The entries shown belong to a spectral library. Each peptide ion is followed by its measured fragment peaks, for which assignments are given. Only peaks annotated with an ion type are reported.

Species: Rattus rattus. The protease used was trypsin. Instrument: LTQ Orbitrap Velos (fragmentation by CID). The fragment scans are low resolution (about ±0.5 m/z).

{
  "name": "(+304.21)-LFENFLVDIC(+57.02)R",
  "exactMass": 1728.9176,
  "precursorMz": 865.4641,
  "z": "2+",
  "Mz": [318.2,390.3,418.3,448.3,449.3,537.4,563.2,564.4,565.5,662.4,694.5,775.5,776.5,808.5,809.6,922.6,923.6,927.7,955.7,956.6,1036.6,1037.6,1068.7,1069.7,1147.7,1148.7,1165.6,1166.6,1167.7,1168.7,1282.7,1283.7,1295.7,1312.6,1313.6,1395.9],
  "intensity": [61,104,516,660,83,96,212,83,218,135,167,192,60,176,58,179,107,60,194,91,391,160,230,92,71,78,361,176,205,103,518,300,67,999,647,67],
  "annotation": ["y2-NH3","a1","b1","y3","y3 isotope","a2","y4","y4 isotope","b2","y5","b3","y6","y6 isotope","b4","b4 isotope","y7","y7 isotope","a5","b5","b5 isotope","y8","y8 isotope","b6","b6 isotope","y9-H2O","y9-NH3","y9","y9 isotope","b7","b7 isotope","b8","b8 isotope","y10-NH3","y10","y10 isotope","b9"]
}
Probability correct: 99%